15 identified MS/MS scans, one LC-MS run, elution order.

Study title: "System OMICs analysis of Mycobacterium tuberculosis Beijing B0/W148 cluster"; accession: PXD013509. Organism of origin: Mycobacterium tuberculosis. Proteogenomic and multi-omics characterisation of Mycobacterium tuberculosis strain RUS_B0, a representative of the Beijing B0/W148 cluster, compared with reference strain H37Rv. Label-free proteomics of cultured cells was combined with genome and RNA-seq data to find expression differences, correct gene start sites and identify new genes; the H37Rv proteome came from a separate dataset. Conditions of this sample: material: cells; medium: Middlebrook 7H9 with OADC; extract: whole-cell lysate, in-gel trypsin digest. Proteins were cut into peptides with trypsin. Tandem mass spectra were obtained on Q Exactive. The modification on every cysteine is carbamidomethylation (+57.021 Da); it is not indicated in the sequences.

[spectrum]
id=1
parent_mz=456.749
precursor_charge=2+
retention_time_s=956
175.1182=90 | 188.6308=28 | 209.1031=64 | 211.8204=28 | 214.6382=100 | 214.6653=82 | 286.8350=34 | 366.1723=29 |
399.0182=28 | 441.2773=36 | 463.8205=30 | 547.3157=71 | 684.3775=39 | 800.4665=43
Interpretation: DIHATSIR, probability 0.90
Intensity explained: 33%; Residues whose order the peaks leave open: D1-I2, A4-I7
Fragment annotation:
- y1, 175.1182
- b3, 366.1723
- y5, 547.3157
- y6, 684.3775

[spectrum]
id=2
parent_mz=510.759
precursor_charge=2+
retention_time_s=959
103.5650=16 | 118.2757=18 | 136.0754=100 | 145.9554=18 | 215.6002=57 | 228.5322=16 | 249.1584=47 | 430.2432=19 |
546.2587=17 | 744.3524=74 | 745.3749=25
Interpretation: LYAENPSAR, probability 0.90
Intensity explained: 59%; Residues whose order the peaks leave open: L1-Y2, A3-N5, P6-R9
Fragment annotation:
- imm(Y), 136.0754
- a2, 249.1584
- y4, 430.2432
- y7, 744.3524

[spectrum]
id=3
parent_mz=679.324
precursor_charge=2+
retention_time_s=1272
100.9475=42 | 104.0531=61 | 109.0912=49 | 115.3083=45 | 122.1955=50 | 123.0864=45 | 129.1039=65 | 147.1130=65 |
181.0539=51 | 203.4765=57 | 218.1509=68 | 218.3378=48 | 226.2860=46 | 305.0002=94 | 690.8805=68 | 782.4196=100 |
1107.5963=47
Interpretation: DDMTLHEAQVAK, probability 0.90
Intensity explained: 36%; Residues whose order the peaks leave open: D1-L5, H6-V10
Fragment annotation:
- imm(M), 104.0531
- y1-H2O, 129.1039
- y1, 147.1130
- y2, 218.1509
- y7, 782.4196

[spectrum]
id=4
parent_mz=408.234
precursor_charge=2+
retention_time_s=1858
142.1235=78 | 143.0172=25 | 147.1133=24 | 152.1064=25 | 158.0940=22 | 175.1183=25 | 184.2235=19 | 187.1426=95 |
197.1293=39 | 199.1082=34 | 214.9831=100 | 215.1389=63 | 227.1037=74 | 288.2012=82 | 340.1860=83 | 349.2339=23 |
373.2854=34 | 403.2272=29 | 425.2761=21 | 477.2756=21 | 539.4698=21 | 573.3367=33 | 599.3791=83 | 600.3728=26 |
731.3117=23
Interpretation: EIAVDLR, probability 0.95
Intensity explained: 23%; Residues whose order the peaks leave open: E1-I2, A3-V4
Fragment annotation:
- y1-NH3, 158.0940
- y1, 175.1183
- a2, 215.1389
- y2, 288.2012
- y3, 403.2272
- y5, 573.3367

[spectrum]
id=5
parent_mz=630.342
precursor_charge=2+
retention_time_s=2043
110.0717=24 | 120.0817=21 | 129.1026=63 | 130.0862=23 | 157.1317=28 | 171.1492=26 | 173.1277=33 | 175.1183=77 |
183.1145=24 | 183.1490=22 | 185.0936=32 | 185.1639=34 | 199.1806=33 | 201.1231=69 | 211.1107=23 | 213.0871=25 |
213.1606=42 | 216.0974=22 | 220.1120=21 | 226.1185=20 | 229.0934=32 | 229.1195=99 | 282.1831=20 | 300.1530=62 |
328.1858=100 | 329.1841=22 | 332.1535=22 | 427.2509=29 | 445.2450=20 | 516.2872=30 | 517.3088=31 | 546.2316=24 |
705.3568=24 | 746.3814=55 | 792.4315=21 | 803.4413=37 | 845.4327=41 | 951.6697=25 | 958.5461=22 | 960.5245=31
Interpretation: LADPAYIAAQAR, probability 0.90
Intensity explained: 19%; Residues whose order the peaks leave open: L1-D3, P4-A5, Y6-I7, A9-A11
Fragment annotation:
- a2, 157.1317
- y1, 175.1183
- b3, 300.1530
- y4, 445.2450
- y5, 516.2872
- y7, 792.4315
- y9, 960.5245

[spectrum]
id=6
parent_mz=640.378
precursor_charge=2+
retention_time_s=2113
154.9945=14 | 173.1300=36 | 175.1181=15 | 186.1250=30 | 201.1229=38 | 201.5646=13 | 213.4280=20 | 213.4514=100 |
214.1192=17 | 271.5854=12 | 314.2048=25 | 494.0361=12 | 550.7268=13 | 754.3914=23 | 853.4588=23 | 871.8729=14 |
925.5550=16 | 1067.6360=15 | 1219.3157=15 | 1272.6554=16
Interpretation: TVLIVAHGNSLR, probability 0.90
Intensity explained: 34%; Residues whose order the peaks leave open: T1-V2, A6-L11
Fragment annotation:
- a2, 173.1300
- y1, 175.1181
- b2, 201.1229
- b3, 314.2048
- y7, 754.3914
- y8, 853.4588

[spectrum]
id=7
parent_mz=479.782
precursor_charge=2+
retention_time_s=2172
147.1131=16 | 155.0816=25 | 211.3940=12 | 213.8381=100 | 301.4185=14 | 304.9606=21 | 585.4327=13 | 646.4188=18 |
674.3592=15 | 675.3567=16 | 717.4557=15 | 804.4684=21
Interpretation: GPSASVLSLK, probability 0.90
Intensity explained: 33%; Residues whose order the peaks leave open: G1-P2, S5-L9
Fragment annotation:
- y1, 147.1131
- b2, 155.0816
- y6, 646.4188
- y7, 717.4557
- y8, 804.4684

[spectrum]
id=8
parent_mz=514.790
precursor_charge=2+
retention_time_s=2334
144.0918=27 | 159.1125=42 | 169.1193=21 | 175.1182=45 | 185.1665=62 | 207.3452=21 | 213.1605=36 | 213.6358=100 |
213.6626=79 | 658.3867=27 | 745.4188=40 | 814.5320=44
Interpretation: SVPSLLQER, probability 0.90
Intensity explained: 28%; Residues whose order the peaks leave open: S1-P3, L5-E8
Fragment annotation:
- a2, 159.1125
- y1, 175.1182
- y5, 658.3867
- y6, 745.4188

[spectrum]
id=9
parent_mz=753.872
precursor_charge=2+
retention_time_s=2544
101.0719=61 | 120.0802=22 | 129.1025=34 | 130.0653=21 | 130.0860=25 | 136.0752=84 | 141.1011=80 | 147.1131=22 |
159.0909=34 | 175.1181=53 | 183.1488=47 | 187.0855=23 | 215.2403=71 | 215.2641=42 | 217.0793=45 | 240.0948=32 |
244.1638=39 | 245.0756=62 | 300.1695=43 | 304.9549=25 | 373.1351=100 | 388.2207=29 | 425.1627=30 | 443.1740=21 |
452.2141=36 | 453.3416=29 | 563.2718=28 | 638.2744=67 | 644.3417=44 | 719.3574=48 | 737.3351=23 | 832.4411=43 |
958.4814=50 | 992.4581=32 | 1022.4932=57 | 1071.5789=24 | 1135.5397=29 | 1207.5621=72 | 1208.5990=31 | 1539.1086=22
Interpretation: IWSQCLGVSSVDR, probability 0.90
Intensity explained: 24%; Residues whose order the peaks leave open: I1-W2, S3-Q4, G7-V8, S9-D12
Fragment annotation:
- imm(W), 159.0909
- y1, 175.1181
- b2, 300.1695
- y5, 563.2718
- y6-H2O, 644.3417
- y7, 719.3574
- y8, 832.4411
- y9, 992.4581
- y11, 1207.5621

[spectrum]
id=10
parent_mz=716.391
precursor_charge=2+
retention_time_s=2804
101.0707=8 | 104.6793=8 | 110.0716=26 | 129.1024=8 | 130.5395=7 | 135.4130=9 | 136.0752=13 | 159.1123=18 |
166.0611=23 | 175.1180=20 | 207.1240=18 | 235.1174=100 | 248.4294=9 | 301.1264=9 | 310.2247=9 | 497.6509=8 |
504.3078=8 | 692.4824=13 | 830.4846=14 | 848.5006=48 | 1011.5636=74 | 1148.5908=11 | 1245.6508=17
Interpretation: SVPHYGIGYGLLR, probability 0.90
Intensity explained: 70%; Residues whose order the peaks leave open: S1-V2, P3-H4, G6-L12
Fragment annotation:
- imm(H), 110.0716
- imm(Y), 136.0752
- a2, 159.1123
- y1, 175.1180
- internal PH-CO, 207.1240
- internal PH, 235.1174
- y8, 848.5006
- y9, 1011.5636
- y11, 1245.6508

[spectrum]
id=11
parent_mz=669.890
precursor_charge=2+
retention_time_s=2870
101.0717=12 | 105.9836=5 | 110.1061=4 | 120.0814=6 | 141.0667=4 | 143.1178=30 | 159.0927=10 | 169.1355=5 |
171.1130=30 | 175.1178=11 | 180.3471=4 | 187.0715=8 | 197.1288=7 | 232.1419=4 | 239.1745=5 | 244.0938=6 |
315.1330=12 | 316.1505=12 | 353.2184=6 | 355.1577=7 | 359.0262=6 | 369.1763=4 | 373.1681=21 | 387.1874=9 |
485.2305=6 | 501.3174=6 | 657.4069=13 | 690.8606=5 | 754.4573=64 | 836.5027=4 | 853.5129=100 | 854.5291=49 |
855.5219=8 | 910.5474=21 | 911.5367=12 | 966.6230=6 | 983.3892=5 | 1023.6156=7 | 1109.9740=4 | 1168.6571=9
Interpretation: AVSDIPVGVGLGVR, probability 0.90
Intensity explained: 48%; Residues whose order the peaks leave open: A1-V2, S3-D4, P6-V7, G8-V9, G10-V13
Fragment annotation:
- a2, 143.1178
- b2, 171.1130
- y1, 175.1178
- internal PV, 197.1288
- internal SDI, 316.1505
- internal PVGV, 353.2184
- b4-H2O, 355.1577
- b4, 373.1681
- y5, 501.3174
- y7, 657.4069
- y9-NH3, 836.5027
- y9, 853.5129
- y10, 966.6230
- y12, 1168.6571

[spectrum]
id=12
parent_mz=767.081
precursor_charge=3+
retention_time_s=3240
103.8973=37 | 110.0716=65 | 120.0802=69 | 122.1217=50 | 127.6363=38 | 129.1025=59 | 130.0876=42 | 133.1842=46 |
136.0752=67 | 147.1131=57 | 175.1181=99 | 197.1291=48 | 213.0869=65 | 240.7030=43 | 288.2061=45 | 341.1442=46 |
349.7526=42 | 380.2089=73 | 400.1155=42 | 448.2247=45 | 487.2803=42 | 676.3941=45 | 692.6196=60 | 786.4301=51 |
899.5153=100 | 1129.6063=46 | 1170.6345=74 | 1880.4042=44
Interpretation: AGYRPQLIVGDPDQISTEVLK, probability 0.90
Intensity explained: 38%; Residues whose order the peaks leave open: A1-R4, P5-L7, V9-D11, P12-I15, S16-L20
Fragment annotation:
- y1-H2O, 129.1025
- y1-NH3, 130.0876
- imm(Y), 136.0752
- y1, 147.1131
- b4, 448.2247
- y6, 676.3941
- b7, 786.4301
- b8, 899.5153
- y10, 1129.6063
- b11, 1170.6345

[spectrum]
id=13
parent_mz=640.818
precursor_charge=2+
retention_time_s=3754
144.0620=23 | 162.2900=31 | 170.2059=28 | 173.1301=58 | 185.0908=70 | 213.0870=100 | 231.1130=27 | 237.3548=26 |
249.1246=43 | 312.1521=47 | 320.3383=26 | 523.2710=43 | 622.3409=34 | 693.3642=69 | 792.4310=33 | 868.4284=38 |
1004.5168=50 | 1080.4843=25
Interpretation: EFPDVAVFSGGR, probability 0.90
Intensity explained: 35%; Residues whose order the peaks leave open: E1-F2, P3-D4, F8-R12
Fragment annotation:
- a2, 249.1246
- y5, 523.2710
- y6, 622.3409
- y7, 693.3642
- y8, 792.4310
- y10, 1004.5168

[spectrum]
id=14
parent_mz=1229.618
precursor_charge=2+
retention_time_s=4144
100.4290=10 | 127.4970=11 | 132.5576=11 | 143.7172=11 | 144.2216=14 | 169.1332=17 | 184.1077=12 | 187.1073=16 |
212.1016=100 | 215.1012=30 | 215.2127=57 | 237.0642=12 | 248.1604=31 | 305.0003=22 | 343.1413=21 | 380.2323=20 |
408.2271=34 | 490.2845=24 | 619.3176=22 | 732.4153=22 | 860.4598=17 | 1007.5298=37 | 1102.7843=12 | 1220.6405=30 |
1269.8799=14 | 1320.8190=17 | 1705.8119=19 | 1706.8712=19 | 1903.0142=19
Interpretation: DVMPNPVANNSVNVFQIEEITK, probability 0.90
Intensity explained: 37%; Residues whose order the peaks leave open: D1-V2, M3-V12, N13-V14, E19-I20, T21-K22
Fragment annotation:
- a2, 187.1073
- b2, 215.1012
- y2, 248.1604
- internal MPN, 343.1413
- y4, 490.2845
- y5, 619.3176
- y6, 732.4153
- y7, 860.4598
- y8, 1007.5298
- y10, 1220.6405

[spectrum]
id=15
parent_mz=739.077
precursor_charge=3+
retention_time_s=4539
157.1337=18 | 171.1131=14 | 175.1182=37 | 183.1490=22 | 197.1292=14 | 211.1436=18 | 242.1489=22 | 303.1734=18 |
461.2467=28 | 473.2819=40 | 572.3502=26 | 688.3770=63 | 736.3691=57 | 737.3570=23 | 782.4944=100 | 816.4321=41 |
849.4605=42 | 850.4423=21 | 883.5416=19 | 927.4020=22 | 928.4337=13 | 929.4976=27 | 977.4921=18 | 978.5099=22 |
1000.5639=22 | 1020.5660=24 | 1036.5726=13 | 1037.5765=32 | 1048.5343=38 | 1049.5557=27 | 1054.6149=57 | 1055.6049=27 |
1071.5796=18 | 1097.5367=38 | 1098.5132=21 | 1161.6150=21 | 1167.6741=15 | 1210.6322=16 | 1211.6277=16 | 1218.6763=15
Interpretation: TRYDSLLQALGNTPLVGLQR, probability 0.99
Intensity explained: 54%; Residues whose order the peaks leave open: T1-L6, G11-N12, P14-L15, G17-L18
Fragment annotation:
- internal LG, 171.1131
- y1, 175.1182
- internal PL-CO, 183.1490
- internal PL, 211.1436
- internal LQ, 242.1489
- y2, 303.1734
- y4, 473.2819
- y5, 572.3502
- b6, 736.3691
- y7, 782.4944
- b7, 849.4605
- y8, 883.5416
- b8, 977.4921
- y10-H2O, 1036.5726
- y10-NH3, 1037.5765
- b9, 1048.5343
- y10, 1054.6149
- b10, 1161.6150
- y11, 1167.6741